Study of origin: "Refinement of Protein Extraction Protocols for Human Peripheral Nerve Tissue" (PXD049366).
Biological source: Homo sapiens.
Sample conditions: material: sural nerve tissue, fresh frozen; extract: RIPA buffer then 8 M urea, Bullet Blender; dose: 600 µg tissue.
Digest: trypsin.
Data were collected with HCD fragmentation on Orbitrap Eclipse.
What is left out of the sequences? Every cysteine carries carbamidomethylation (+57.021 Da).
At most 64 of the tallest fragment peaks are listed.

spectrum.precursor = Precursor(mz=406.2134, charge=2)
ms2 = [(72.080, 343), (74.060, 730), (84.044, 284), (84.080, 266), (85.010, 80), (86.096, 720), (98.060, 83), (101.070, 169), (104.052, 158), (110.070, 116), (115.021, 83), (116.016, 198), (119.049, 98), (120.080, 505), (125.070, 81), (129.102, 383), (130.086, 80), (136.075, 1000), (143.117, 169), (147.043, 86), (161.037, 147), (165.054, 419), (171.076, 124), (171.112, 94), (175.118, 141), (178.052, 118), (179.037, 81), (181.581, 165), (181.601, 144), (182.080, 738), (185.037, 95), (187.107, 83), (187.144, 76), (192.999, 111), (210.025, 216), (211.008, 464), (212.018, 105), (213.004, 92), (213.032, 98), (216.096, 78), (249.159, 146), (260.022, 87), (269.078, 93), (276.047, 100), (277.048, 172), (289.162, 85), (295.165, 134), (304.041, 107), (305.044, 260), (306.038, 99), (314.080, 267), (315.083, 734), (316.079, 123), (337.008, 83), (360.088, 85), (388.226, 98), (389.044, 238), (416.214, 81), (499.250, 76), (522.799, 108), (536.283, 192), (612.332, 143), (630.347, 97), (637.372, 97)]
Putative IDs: not identified
Precursor neutral mass: 810.412 Da